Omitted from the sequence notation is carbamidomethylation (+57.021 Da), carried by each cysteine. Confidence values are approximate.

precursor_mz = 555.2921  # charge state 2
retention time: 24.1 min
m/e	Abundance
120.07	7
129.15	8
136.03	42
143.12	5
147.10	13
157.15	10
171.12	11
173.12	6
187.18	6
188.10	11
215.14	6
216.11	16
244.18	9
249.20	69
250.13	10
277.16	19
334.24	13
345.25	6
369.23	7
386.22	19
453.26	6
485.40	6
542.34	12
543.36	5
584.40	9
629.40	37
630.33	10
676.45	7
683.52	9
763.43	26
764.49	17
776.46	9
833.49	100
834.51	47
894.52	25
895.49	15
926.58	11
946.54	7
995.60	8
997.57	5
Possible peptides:
  YLGFSGVPNR (high, 99%)
Modified residues: none
Formula: C51H76N14O14
Error: +2.8 ppm
Matched intensity: 58%
Backbone bonds with an ion: 7 of 9
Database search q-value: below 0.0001
Source protein: ParB-like partition protein (Nmar_1331, A9A2I8)
Protein positions: 147-156
Taxon: Nitrosopumilus maritimus
Measured neutral mass: 1108.570 Da
Explained peaks: 120.07 imm. F, 157.15 y1-H2O, 249.20 a2, 277.16 b2, 334.24 b3, 369.23 y3-NH3, 386.22 y3, 453.26 a4, 485.40 y4, 542.34 y5, 543.36 y5 isotope, 629.40 y6, 630.33 y6 isotope, 776.46 y7, 833.49 y8, 834.51 y8 isotope, 946.54 y9

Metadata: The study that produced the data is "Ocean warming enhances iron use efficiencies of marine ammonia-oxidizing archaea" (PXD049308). Sample organism: Nitrosopumilus maritimus SCM1. Experimental condition: strain: SCM1; material: whole cells; medium: trace metal clean medium with 1 mM ammonia. Protein digestion was performed with trypsin. The instrument was Orbitrap Fusion. The fragment scans are low resolution (about ±0.5 m/z).